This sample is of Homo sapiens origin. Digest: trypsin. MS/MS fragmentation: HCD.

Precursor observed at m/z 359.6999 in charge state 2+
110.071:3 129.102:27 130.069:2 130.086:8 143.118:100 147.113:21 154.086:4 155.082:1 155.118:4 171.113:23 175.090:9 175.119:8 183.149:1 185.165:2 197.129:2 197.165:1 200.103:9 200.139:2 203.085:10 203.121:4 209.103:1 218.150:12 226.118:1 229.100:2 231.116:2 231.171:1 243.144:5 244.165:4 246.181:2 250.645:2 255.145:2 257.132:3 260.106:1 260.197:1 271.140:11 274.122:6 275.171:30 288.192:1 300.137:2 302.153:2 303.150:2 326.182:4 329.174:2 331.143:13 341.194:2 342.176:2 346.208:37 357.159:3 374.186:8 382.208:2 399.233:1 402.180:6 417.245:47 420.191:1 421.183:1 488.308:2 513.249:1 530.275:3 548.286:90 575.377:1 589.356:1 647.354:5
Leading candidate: AVMAAGAK (very high)
Modified residues: none
Chemical formula: C30H55N9O9S
Theoretical neutral mass: 717.3843 Da
Mass error: +1.3 ppm
Explained intensity: 82%
Backbone bonds with an ion: 7 of 7
Source protein: Sarcosine dehydrogenase, mitochondrial (SARDH, Q9UL12)
Precursor neutral mass: 717.385 Da
Order not fixed by the main ion series: none
Labelled peaks: y1-H2O at 129.102 | y1-NH3 at 130.086 | a2 at 143.118 | y1 at 147.113 | b2 at 171.113 | MA-CO internal at 175.090 | AAG internal at 200.103 | y2-H2O at 200.139 | MA internal at 203.085 | VM-CO internal at 203.121 | y2 at 218.150 | VM internal at 231.116 | AAGA internal at 271.140 | MAA internal at 274.122 | y3 at 275.171 | b3 at 302.153 | MAAG internal at 331.143 | y4 at 346.208 | y5 at 417.245 | y6 at 548.286 | y7 at 647.354